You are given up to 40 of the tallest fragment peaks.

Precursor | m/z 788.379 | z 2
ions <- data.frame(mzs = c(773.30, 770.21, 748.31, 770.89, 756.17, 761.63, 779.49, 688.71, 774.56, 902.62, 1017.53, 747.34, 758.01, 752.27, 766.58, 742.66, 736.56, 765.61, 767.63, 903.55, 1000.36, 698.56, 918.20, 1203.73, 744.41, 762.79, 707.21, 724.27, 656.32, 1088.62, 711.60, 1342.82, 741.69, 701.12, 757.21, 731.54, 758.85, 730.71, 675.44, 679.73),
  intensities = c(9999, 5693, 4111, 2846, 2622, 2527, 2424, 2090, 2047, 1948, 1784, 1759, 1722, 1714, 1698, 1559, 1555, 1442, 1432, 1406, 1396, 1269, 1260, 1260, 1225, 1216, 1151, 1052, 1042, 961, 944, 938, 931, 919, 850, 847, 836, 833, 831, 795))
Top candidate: ISATDADEPNTLNSK
Est. probability: 0.99
Mods: none; Theoretical neutral mass: 1574.7424 Da; Share of listed intensity explained: 31%; Backbone bonds with an ion: 6 of 14; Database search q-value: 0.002; Protein: Desmoglein 3 (DSG2, A0A8C0SFV3)
Labelled peaks: 773.30 [y7]; 902.62 [y8 +E]; 1017.53 [y9 +D]; 1088.62 [y10 +A]; 1203.73 [y11 +D]; 1342.82 [b13]; 679.73 [y13-H2O++]; 656.32 [b7-H2O]; 779.49 [parent-H2O++]; 903.55 [y8 M+1]

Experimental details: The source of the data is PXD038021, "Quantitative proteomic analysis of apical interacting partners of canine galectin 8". Taxon: Canis lupus familiaris. Proteolysis was carried out with trypsin. Acquisition details: instrument LTQ Orbitrap Elite, fragmentation CID. MS2 resolution: low (0.5 m/z tolerance).